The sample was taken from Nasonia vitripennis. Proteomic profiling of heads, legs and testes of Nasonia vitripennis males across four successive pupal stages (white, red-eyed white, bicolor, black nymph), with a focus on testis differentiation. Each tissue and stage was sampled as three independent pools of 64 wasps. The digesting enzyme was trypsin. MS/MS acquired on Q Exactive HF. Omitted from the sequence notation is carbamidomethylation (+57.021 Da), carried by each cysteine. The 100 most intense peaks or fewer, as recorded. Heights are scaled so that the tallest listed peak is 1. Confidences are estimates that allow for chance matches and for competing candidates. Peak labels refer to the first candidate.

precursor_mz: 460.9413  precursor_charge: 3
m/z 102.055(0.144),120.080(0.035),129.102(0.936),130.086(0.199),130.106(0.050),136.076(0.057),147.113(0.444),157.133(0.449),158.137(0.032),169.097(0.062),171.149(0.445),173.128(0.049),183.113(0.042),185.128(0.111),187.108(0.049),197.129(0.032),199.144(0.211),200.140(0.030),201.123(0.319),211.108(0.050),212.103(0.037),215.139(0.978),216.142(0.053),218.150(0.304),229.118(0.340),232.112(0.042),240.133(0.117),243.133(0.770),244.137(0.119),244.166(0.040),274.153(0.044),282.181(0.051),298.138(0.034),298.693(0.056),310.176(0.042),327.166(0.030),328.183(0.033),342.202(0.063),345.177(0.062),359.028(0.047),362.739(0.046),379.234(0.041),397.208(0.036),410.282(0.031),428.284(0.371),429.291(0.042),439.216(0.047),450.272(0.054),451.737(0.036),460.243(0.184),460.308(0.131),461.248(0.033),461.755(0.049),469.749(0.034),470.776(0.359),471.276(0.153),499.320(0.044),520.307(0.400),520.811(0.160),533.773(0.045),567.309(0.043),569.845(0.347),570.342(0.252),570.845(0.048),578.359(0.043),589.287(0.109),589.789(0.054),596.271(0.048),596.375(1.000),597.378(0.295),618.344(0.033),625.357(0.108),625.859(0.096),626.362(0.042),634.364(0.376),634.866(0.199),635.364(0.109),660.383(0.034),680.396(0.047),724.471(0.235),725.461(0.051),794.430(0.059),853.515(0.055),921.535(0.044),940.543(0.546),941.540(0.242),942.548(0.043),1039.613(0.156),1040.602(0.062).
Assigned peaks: 596.38 y6, 215.14 a2, 129.10 y1-H2O, 243.13 b2, 940.54 y9, 157.13 internal IA-CO, 171.15 internal VV-CO, 147.11 y1, 520.31 y10++, 634.36 y12++, 428.28 y4, 470.78 y9++, 569.85 y11++, 229.12 internal EV, 201.12 y2-NH3, 218.15 y2, 597.38 y6 isotope, 570.34 y11++ isotope, 941.54 y9 isotope, 724.47 y7, 199.14 internal VV, 634.87 y12++ isotope, 130.09 y1-NH3, 520.81 y10++ isotope, 1039.61 y10, 471.28 y9++ isotope, 102.06 immonium E, 244.14 b2 isotope, 185.13 internal IA, 635.36 y12++ 2nd isotope, 625.36 y12-H2O++, 625.86 y12-H2O++ isotope, 342.20 b3, 169.10 internal PA, 345.18 internal SEK, 298.69 y6++, 853.52 y8, 450.27 internal PAPIA, 216.14 a2 isotope, 282.18 internal API, 211.11 internal EV-H2O, 130.11 y1-H2O isotope, 187.11 internal VS, 570.85 y11++ 2nd isotope, 362.74 y7++, 499.32 y5, 942.55 y9 2nd isotope, 626.36 y12-H2O++ 2nd isotope, 429.29 y4 isotope, 379.23 internal PAPI, 158.14 internal IA-CO isotope, 200.14 y2-H2O, 327.17 internal SEK-H2O
Interpretation: IEVVSEKPAPIAK [99%]
PTMs: none
Formula: C63H109N15O19
Theoretical neutral mass: 1379.8024 Da
Explained intensity: 86%
Bond coverage: 11 of 12
From protein: MICOS complex subunit MIC60 (100123668, A0A7M7LUE4)
Location: 205-217
Protein's organism: Nasonia vitripennis
Observed mass: 1379.802 Da